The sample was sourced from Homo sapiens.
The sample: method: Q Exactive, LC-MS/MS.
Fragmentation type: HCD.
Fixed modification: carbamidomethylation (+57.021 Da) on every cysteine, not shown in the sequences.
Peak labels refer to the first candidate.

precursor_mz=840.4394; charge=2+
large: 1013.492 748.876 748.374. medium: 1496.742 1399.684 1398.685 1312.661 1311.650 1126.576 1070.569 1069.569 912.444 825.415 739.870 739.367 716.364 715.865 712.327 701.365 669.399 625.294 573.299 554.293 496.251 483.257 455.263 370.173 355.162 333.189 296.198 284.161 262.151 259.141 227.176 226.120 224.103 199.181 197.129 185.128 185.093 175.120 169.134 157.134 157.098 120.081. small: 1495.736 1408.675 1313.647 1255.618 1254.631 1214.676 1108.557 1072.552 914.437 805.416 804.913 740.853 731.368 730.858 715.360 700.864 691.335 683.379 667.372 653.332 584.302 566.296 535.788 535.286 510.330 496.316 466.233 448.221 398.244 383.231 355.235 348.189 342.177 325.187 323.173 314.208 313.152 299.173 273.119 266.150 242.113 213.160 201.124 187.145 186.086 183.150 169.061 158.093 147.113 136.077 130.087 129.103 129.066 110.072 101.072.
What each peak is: 101.072 immonium Q; 136.077 immonium Y; 157.134 a2; 158.093 y1-NH3; 175.120 y1; 185.128 b2; 224.103 internal-PSG-H2O; 242.113 internal-PSG; 262.151 y2; 273.119 internal-SGQ; 299.173 internal-GQL; 333.189 y3; 370.173 internal-PSGQ; 483.257 internal-PSGQL; 496.251 y4; 554.293 b6; 584.302 internal-PSGQLT; 625.294 y5; 667.372 b7; 691.335 y13-NH3²⁺; 712.327 y6; 739.367 y14-H2O²⁺; 748.374 y14²⁺; 748.876 y14²⁺ 13C; 804.913 y15²⁺; 825.415 y7; 912.444 y8; 1013.492 y9; 1108.557 y10-H2O; 1126.576 y10; 1254.631 y11; 1311.650 y12; 1312.661 y12 13C; 1398.685 y13; 1399.684 y13 13C; 1495.736 y14; 1496.742 y14 13C
Candidate peptides:
1. ALPSGQLTSLSEYASR - 99%
Calculated mass: 1678.8526 Da; Share of listed intensity explained: 59%; Taxon: Homo sapiens; Neutral mass: 1678.864 Da; Order not shown by the fragments: none